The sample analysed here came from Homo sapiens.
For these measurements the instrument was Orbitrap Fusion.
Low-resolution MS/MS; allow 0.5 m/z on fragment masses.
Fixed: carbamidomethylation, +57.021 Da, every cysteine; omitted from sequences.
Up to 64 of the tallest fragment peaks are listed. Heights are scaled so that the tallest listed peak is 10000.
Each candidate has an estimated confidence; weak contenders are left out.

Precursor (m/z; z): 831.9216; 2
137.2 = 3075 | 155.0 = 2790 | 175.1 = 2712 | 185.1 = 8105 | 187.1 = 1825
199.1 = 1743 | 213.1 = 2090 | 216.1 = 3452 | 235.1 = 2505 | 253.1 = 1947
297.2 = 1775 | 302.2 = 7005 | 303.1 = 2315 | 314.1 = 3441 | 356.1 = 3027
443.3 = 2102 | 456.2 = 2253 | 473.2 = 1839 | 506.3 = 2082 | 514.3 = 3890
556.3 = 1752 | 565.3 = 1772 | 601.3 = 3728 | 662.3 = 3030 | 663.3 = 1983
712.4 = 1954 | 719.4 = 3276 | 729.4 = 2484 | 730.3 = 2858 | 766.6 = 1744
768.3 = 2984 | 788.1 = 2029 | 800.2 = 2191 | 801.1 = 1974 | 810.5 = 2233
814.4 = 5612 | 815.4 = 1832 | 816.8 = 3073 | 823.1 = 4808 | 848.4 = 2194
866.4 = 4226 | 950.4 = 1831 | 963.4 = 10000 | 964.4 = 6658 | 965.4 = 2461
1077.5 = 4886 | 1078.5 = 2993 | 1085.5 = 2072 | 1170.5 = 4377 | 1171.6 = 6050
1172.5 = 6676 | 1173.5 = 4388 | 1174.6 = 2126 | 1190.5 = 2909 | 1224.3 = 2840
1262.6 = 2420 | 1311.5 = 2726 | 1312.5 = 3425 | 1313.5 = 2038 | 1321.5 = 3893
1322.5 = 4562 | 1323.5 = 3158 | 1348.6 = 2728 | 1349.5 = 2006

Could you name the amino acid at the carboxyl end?
It is lysine (K).

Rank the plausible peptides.
VSQSALNPHQSPDFK(+8.01) (prob. 0.99)

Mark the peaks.
155.0 (y(1)), 187.1 (b(2)), 297.2 (b(3)-18), 302.2 (y(2)), 456.2 (b(5)-17), 473.2 (b(5)), 514.3 (y(4)), 601.3 (y(5)), 712.4 (y(6)-17), 729.4 (y(6)), 823.1 (p-18(2+)), 848.4 (y(7)-18), 866.4 (y(7)), 963.4 (y(8)), 964.4 (y(8) 13C), 1077.5 (y(9)), 1078.5 (y(9) 13C), 1190.5 (y(10)), 1348.6 (y(12)), 1349.5 (y(12) 13C)